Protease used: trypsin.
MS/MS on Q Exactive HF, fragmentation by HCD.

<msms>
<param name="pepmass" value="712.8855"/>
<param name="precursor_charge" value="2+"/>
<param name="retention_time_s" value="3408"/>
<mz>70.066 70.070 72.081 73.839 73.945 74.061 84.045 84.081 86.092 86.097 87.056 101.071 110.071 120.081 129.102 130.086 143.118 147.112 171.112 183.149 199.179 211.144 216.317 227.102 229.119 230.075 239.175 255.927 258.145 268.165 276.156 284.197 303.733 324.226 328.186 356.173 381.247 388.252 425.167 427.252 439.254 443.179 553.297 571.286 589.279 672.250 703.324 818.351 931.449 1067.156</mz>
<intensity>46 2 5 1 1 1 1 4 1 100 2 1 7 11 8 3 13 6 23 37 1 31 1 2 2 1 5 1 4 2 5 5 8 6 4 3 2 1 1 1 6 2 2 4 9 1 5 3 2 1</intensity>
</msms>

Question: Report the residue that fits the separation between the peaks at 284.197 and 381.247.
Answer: For a gap of 97.050, the match is proline (P), with residue mass 97.053.

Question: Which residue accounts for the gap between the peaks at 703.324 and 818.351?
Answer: It works out to 115.027, which fits aspartate (D) (residue mass 115.027).

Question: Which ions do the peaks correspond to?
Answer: 147.112 y1, 276.156 y2, 589.279 y5, 703.324 y6, 818.351 y7, 931.449 y8, 571.286 y10 2+, 171.112 b2, 284.197 b3, 381.247 b4, 129.102 y1-H2O, 130.086 y1-NH3, 258.145 y2-H2O, 143.118 a2, 183.149 int. LP-CO, 211.144 int. LP, 229.119 int. ID, 230.075 int. DN, 324.226 int. LLP, 439.254 int. PLID, 443.179 int. PSEE, 553.297 int. PLIDN, 70.066 imm(P), 84.045 imm(E-H2O), 84.081 imm(K-NH3), 86.097 imm(L/I), 87.056 imm(N)

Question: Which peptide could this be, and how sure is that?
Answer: GLLPLIDNPSEEK
Reliability: secure, 99%

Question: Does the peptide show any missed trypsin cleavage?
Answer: Missed sites: 0.

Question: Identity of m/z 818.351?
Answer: The ion y7 gives the peak at m/z 818.351; it corresponds to the last 7 residues (DNPSEEK), charge 1+.

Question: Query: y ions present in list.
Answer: y1, y2, y5, y6, y7, y8 and y10.